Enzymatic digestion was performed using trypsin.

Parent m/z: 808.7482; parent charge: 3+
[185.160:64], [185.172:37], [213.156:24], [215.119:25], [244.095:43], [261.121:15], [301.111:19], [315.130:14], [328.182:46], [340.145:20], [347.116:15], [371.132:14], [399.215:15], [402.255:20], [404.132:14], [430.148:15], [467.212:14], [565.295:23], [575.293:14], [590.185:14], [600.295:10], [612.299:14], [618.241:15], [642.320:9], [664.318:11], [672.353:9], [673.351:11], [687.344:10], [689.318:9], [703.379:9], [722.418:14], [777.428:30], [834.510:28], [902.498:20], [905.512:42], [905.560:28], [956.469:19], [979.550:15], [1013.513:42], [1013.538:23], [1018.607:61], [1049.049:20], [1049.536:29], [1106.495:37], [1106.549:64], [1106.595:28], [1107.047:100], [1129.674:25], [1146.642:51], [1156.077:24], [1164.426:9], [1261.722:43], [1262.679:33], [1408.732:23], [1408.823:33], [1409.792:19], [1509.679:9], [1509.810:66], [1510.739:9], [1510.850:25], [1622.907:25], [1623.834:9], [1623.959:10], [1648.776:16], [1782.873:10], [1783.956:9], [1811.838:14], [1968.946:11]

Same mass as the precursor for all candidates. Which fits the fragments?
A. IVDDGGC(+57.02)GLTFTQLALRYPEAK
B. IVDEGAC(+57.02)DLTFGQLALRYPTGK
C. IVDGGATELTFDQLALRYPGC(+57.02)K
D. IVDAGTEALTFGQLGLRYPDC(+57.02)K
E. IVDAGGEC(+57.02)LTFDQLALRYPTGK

Result: E, IVDAGGEC(+57.02)LTFDQLALRYPTGK. Tally of matched b and y ions: 4 for A, 8 for B, 5 for C, 6 for D and 15 for E.

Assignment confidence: 0.99
What each peak is:
- b2, 213.16
- DAGG internal, 301.11
- AGGE internal, 315.13
- b3, 328.18
- b4, 399.22
- y5, 565.30
- b7, 642.32
- y6-H2O, 703.38
- y8, 905.51
- y16^2, 956.47
- y18^2, 1013.51
- y9, 1018.61
- y20^2, 1106.55
- y20^2 isotope, 1107.05
- y10, 1146.64
- y21^2, 1156.08
- y12, 1408.73
- y13, 1509.81
- y14, 1622.91
- y17, 1968.95